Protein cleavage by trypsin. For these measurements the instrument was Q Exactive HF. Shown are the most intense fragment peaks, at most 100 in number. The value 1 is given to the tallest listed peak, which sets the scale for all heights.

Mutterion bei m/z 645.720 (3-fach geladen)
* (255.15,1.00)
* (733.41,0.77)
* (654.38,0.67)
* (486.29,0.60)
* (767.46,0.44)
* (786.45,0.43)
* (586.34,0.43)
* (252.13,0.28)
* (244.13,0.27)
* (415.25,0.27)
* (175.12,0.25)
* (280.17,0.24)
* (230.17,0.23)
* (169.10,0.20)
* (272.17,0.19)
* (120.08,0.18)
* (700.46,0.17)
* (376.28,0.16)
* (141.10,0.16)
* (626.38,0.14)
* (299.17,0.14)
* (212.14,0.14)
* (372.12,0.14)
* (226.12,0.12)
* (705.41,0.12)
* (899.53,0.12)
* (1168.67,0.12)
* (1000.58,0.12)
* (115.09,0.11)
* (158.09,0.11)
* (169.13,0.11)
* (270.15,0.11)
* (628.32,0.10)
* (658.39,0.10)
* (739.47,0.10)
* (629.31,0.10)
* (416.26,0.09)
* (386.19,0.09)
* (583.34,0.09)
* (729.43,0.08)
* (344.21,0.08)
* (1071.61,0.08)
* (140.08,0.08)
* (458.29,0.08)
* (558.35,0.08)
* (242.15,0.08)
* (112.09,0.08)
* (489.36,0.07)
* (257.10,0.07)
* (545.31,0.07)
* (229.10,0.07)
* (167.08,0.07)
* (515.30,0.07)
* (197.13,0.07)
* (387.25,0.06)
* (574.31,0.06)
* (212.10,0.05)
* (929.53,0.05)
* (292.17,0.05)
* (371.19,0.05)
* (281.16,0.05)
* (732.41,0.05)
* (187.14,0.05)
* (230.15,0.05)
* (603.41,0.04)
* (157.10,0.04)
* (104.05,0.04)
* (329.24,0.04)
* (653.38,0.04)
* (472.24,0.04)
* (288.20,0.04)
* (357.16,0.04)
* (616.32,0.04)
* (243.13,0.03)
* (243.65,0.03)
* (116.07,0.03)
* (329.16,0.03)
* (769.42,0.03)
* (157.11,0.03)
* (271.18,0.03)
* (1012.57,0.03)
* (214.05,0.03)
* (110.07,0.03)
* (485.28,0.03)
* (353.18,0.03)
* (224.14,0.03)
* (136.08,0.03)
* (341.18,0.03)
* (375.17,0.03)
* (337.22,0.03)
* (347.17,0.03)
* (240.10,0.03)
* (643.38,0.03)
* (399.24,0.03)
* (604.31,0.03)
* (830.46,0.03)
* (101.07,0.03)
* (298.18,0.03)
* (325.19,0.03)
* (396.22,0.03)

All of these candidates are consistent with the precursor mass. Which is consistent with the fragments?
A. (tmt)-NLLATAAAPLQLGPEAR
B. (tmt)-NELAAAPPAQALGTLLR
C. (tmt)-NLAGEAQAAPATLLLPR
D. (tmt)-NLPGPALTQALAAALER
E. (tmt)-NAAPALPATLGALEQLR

The answer is (tmt)-NAAPALPATLGALEQLR, option E. b and y ions with a match: 2 for A, 4 for B, 3 for C, 3 for D and 17 for E.

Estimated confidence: 0.90
Matched peaks:
| m/z | ion |
|---|---|
| 101.07 | immonium Q |
| 112.09 | immonium R-NH3 |
| 157.11 | y1-H2O |
| 158.09 | y1-NH3 |
| 175.12 | y1 |
| 230.17 | cleaved tag |
| 242.15 | int LGA |
| 252.13 | int PAT-H2O |
| 270.15 | int PAT |
| 271.18 | y2-NH3 |
| 288.20 | y2 |
| 344.21 | b1 |
| 353.18 | int LEQ-H2O |
| 371.19 | int LEQ |
| 387.25 | a2 |
| 399.24 | y3-NH3 |
| 415.25 | b2 |
| 416.26 | y3 |
| 458.29 | a3 |
| 486.29 | b3 |
| 545.31 | y4 |
| 583.34 | b4 |
| 626.38 | a5 |
| 654.38 | b5 |
| 658.39 | y5 |
| 729.43 | y6 |
| 739.47 | a6 |
| 767.46 | b6 |
| 769.42 | y7-NH3 |
| 786.45 | y7 |
| 899.53 | y8 |
| 1000.58 | y9 |
| 1071.61 | y10 |
| 1168.67 | y11 |